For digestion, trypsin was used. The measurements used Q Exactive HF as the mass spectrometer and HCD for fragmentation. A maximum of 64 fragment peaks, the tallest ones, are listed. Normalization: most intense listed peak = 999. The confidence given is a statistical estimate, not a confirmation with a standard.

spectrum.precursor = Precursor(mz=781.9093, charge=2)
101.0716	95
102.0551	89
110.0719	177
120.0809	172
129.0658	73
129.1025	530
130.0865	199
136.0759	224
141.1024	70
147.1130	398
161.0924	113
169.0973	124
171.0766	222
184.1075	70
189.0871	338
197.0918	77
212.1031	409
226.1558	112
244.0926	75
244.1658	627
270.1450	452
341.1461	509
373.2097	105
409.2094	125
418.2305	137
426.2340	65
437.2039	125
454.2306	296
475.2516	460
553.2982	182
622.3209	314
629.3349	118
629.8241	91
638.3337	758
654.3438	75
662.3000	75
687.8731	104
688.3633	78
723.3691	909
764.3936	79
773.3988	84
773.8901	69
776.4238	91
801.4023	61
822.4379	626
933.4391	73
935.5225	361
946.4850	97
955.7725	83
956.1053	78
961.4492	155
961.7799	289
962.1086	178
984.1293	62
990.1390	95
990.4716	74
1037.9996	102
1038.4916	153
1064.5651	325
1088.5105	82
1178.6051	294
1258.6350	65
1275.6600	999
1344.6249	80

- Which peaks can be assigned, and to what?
  imm E	102.06
imm F	120.08
y1-H2O	129.10
y1-NH3	130.09
y1	147.11
a2	161.09
b2-H2O	171.08
int. PN-CO	184.11
b2	189.09
int. PN	212.10
int. NE	244.09
b3-H2O	270.15
int. PNE	341.15
y4	418.23
int. PNEL	454.23
y5	475.25
int. PNELV	553.30
y6	622.32
y12-H2O^2	629.33
y12-NH3^2	629.82
y12^2	638.33
int. PNELVT	654.34
y13^2	687.87
y7	723.37
parent-NH3^2	773.40
y8	822.44
y9	935.52
y10	1064.57
y11	1178.61
y12-NH3	1258.64
y12	1275.66

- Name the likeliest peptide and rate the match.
  TSVPNELVTFGPSSK (confident, 99%)

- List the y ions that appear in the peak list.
  y1, y4, y5, y6, y7, y8, y9, y10, y11, y12 and y13.

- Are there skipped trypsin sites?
  No, none.

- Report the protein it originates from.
  Protocadherin Fat 2 (Fat2, Q5F226), residues 4124 to 4138.